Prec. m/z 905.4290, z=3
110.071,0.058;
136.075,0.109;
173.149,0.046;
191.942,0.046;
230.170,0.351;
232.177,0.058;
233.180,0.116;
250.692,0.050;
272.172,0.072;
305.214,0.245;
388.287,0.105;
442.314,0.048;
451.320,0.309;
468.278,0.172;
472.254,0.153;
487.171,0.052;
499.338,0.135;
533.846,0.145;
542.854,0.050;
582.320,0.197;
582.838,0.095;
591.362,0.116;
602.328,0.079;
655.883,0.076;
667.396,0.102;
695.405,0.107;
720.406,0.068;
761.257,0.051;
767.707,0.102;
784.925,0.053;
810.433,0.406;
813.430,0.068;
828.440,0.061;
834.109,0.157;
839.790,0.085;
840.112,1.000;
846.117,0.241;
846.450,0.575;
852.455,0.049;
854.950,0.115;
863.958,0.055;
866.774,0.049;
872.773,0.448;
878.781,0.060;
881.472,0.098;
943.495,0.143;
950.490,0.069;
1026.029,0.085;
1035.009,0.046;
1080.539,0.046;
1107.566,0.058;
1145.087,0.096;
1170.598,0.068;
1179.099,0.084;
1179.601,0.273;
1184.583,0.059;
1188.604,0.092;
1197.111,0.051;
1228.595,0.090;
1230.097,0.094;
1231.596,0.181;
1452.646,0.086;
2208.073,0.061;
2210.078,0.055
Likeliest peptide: (tmtpro)-YNLDAS(ph)EEEDS(ph)NK(tmtpro)K(tmtpro)
Estimated confidence: 99%
Modifications: a TMTpro tag on the N-terminus, phosphorylation on S6, phosphorylation on S11, a TMTpro tag on K13 and a TMTpro tag on K14 | Molecular formula: C91[13C]21H181N21[15N]6O45P2 | Theoretical neutral mass: 2713.2707 Da | Mass error: -2.0 ppm | Cleavages seen: 9 of 13 | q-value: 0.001 | Source protein: Zinc finger Ran-binding domain-containing protein 2 (Zranb2, Q9R020)
Annotated peaks: 136.075: immonium Y | 305.214: tag ion | 442.314: y(2)++ | 451.320: y(1) | 468.278: b(1) | 499.338: y(3)++ | 533.846: y(4)-H3PO4++ | 582.320: b(2) | 582.838: y(4)++ | 591.362: y(5)-H3PO4++ | 655.883: y(6)-H3PO4++ | 695.405: b(3) | 720.406: y(7)-H3PO4++ | 784.925: y(8)-H3PO4++ | 810.433: b(4) | 872.773: p-H3PO4+++ | 881.472: b(5) | 950.490: b(6)-H3PO4 | 1452.646: b(10)-H3PO4

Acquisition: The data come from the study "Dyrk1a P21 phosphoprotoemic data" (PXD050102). Sampled organism(s): Mus musculus. Whole brains snap-frozen, trypsin-digested, fractionated by solid-phase extraction; phosphopeptides enriched by site-specific antibody immunoaffinity (protein A beads); LC-MS/MS on Orbitrap Fusion. Recorded for this sample: material: whole brain; time: postnatal day 21; extract: phosphopeptide immunoaffinity enrichment. Protein digestion was performed with trypsin. Fragmentation was carried out by HCD, with Orbitrap Fusion as the instrument.